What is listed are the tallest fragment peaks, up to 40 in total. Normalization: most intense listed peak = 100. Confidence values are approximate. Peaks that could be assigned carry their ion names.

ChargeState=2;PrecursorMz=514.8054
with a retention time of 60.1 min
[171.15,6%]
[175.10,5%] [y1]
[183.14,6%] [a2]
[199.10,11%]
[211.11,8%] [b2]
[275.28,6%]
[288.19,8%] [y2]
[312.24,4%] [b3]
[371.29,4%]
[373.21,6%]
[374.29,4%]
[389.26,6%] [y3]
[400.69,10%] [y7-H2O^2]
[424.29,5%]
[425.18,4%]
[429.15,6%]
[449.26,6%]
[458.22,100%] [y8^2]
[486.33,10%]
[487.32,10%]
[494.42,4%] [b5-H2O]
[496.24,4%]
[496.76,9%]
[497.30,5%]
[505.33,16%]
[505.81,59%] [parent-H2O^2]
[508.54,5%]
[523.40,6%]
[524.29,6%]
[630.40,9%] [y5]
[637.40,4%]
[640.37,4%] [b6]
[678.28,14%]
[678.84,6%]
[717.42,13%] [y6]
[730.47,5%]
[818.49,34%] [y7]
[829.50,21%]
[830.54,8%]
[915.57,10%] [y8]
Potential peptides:
1. IPTSLQTIR - 99%
PTMs: none
Elemental formula: C45H81N13O14
Theoretical neutral mass: 1027.6026 Da
Mass error: -6.2 ppm
Share of listed intensity explained: 60%
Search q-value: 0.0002
Protein's organism: Prymnesium parvum
Neutral mass: 1027.596 Da
Order taken from the database: L5-Q6

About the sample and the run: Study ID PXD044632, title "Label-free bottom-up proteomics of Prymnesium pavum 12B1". Sample origin: Prymnesium parvum. Recorded for this sample: strain: 12B1; material: lyophilized cell pellet; extract: tryptic peptides (urea/SDS lysate). Digest: trypsin. The fragmentation method was CID, and the measurements were made on Orbitrap Fusion. Fragment masses are of low resolution, good to about 0.5 m/z.